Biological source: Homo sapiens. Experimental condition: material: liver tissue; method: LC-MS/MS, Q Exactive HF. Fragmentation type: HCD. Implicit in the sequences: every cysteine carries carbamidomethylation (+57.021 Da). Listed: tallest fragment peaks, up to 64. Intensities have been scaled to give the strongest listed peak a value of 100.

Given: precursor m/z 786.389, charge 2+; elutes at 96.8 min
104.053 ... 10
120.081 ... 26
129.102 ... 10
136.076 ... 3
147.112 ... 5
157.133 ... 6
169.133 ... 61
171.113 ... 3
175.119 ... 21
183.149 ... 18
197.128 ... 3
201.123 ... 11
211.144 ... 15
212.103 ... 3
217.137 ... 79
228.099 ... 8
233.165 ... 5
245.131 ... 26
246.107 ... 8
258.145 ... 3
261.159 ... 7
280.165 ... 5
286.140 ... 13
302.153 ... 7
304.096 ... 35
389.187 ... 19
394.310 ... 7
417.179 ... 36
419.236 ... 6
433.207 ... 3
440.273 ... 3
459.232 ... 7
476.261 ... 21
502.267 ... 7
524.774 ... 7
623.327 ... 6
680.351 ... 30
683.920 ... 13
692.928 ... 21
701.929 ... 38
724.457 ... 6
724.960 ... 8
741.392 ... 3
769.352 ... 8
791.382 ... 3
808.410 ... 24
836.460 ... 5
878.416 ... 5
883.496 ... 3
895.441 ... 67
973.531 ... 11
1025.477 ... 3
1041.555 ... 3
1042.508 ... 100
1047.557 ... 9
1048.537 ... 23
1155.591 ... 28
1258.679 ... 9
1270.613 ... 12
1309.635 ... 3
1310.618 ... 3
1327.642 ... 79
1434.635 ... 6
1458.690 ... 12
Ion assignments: {"imm M": 104.05, "imm F": 120.08, "y1": 175.12, "a2": 217.14, "int(IF-CO)": 233.17, "b2": 245.13, "int(IF)": 261.16, "int(GDI)": 286.14, "b3": 302.15, "int(MGD)": 304.10, "a4": 389.19, "b4": 417.18, "y3": 419.24, "int(GDIF)": 433.21, "y4-NH3": 459.23, "y4": 476.26, "y5": 623.33, "y6": 680.35, "y7-NH3": 791.38, "y7": 808.41, "y8-NH3": 878.42, "y8": 895.44, "y9-NH3": 1025.48, "y9": 1042.51, "y10": 1155.59, "y11": 1270.61, "y12-H2O": 1309.64, "y12-NH3": 1310.62, "y12": 1327.64, "y13": 1458.69}
Call: IMGDIFSQGFGPFR
Estimated probability: 0.99
Chemical formula: C73H106N18O19S
Calculated mass: 1570.7602 Da
Share of listed intensity explained: 66%
Protein match: Urocanate hydratase (UROC1, Q96N76)
Protein positions: 437-450
Observed mass: 1570.763 Da
Order not fixed by the main ion series: P12-F13